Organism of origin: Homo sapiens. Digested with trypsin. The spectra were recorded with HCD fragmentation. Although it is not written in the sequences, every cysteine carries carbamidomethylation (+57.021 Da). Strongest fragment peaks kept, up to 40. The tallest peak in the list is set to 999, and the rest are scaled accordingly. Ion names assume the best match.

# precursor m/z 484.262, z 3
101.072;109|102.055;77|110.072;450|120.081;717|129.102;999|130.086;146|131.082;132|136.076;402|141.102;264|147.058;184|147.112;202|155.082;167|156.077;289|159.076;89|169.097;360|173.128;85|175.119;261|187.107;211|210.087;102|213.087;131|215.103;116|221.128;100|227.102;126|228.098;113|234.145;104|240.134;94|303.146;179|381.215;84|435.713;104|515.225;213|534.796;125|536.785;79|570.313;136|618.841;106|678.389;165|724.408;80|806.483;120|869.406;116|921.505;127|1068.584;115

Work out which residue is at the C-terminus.
That is lysine (K).

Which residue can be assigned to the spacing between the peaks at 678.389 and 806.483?
Difference 128.094, in line with lysine (K) (residue mass 128.095).

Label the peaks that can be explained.
147.11: y1 | 678.39: y5 | 806.48: y6 | 921.51: y7 | 1068.58: y8 | 534.80: y8^2+ | 570.31: y9^2+ | 618.84: y10^2+ | 215.10: b2 | 129.10: y1-H2O | 130.09: y1-NH3 | 187.11: a2 | 120.08: imm F

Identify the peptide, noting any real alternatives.
1. VDPAFDKDRFLK - 0.99

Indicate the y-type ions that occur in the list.
y1, y5, y6, y7, y8, y9 and y10.

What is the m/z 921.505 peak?
It is y7 at m/z 921.505: the last 7 residues (DKDRFLK), charge 1+.

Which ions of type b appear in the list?
b2.

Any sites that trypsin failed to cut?
The chain stayed uncut after K7 and R9, which makes 2.